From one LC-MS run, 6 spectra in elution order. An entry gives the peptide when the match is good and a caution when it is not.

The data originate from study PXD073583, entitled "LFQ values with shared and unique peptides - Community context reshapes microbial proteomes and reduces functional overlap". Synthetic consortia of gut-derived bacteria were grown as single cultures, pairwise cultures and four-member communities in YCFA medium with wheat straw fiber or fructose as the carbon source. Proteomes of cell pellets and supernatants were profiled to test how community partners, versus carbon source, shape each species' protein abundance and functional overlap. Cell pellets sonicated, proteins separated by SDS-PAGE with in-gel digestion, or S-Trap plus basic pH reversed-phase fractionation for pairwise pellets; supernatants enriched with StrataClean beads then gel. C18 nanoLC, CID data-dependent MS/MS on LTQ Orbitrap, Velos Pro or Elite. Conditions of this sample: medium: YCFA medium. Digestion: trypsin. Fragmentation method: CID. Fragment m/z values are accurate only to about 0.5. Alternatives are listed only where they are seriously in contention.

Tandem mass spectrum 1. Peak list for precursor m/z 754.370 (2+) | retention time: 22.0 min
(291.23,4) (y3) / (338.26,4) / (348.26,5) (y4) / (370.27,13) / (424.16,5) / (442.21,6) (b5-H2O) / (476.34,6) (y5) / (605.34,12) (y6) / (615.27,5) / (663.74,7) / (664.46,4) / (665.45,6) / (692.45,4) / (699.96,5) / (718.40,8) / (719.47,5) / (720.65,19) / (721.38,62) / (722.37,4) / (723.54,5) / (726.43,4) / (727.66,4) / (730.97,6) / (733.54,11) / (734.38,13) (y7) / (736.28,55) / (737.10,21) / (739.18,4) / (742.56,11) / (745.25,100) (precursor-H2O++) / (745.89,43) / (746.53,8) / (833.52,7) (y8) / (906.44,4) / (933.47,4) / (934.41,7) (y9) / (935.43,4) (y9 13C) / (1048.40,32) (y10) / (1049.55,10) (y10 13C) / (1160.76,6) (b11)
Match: TGTTVNTVQ(deam)EQGSGK, 95%
Theoretical neutral mass: 1506.7162 Da
Source protein: Listeria/Bacterioides repeat-containing protein (SAMN02745229_03511, A0A1M6DFM6)
Organism: Butyrivibrio fibrisolvens

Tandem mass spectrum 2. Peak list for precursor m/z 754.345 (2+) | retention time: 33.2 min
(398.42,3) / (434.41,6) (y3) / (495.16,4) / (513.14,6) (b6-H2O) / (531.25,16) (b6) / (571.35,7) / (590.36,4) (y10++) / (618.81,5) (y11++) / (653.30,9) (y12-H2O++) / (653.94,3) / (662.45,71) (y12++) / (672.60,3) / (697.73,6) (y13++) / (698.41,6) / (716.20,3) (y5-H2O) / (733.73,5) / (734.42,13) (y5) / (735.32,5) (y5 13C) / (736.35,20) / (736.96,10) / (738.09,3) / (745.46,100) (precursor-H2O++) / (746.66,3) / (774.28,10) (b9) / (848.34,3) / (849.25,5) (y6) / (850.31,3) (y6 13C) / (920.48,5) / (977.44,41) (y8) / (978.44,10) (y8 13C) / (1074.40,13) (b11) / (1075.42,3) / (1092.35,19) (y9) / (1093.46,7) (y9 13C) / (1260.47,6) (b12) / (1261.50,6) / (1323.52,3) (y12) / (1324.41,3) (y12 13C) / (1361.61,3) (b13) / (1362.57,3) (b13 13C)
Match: IASGSN(deam)GADYHWTK, 99%
Theoretical neutral mass: 1506.6739 Da
Source protein: non-reducing end alpha-L-arabinofuranosidase (SAMN02745229_01022, A0A1M5WEP8)
Organism: Butyrivibrio fibrisolvens

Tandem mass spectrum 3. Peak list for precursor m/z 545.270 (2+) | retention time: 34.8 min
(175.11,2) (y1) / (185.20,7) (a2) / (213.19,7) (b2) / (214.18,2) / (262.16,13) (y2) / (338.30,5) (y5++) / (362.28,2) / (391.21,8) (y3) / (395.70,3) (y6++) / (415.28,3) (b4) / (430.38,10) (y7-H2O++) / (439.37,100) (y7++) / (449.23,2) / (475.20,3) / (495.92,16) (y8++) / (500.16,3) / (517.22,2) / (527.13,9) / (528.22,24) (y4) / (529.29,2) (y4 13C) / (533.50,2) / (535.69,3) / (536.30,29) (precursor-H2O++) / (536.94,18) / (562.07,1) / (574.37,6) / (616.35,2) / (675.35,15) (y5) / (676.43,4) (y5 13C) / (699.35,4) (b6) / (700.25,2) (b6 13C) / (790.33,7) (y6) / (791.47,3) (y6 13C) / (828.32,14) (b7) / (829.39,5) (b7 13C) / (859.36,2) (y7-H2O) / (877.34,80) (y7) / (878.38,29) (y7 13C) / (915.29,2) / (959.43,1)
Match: VISDFHESR, 99%
Theoretical neutral mass: 1088.5251 Da
Source protein: Aspartate--tRNA ligase (aspS, A0A1M6BWM7)
Organism: Butyrivibrio fibrisolvens

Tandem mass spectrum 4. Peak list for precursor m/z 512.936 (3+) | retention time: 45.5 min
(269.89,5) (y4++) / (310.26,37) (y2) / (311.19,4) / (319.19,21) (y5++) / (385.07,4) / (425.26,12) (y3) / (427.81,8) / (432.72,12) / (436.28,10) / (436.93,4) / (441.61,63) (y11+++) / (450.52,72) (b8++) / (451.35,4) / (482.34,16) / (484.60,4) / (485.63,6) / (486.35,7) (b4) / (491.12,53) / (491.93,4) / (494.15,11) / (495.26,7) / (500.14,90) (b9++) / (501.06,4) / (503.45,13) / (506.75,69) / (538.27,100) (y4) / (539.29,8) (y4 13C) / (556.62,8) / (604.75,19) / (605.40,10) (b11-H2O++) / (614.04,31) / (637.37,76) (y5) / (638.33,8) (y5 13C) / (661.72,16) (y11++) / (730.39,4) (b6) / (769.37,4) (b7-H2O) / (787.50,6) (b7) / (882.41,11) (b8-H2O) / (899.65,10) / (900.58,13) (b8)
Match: TIRDEN(deam)GLVIDYK, 95%
Theoretical neutral mass: 1535.7831 Da
Source protein: Formate acetyltransferase (SAMN02745229_02783, A0A1M5ZWD1)
Organism: Butyrivibrio fibrisolvens

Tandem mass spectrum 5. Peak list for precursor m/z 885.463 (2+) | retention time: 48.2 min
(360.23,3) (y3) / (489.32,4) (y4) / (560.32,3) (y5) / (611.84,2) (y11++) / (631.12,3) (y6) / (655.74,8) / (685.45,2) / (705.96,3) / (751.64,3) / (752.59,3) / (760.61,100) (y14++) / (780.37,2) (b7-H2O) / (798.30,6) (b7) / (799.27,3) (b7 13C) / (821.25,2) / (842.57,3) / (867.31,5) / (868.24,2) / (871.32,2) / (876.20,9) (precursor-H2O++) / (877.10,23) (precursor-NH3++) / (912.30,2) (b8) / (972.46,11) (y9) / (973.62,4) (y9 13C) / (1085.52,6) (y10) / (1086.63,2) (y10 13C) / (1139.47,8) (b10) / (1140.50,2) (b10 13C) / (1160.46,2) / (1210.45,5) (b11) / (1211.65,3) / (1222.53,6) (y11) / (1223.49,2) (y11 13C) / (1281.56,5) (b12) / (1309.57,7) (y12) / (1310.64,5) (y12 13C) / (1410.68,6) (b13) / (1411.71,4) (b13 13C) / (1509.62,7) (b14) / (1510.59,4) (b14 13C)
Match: SYPISHINNIAAEVNK, 99%
Theoretical neutral mass: 1768.9108 Da
Source protein: Phosphoenolpyruvate carboxykinase (ATP) (pckA, A0A1M6AEM9)
Organism: Butyrivibrio fibrisolvens

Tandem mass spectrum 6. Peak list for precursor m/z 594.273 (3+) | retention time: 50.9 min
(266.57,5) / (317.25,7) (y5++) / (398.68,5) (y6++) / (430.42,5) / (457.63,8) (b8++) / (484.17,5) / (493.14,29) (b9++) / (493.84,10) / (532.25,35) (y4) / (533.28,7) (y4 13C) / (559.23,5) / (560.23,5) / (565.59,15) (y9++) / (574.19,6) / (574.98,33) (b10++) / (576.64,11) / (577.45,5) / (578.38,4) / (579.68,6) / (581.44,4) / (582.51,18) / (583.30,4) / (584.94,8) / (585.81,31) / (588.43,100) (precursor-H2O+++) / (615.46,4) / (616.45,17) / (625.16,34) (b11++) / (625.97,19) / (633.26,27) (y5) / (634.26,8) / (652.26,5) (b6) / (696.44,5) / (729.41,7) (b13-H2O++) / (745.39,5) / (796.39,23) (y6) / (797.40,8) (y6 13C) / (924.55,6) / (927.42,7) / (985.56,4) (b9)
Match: THN(deam)QAVFDAYTPEMR, 55%; else THNQ(deam)AVFDAYTPEMR, 20%; else other, 25%
The site of the modification is ambiguous.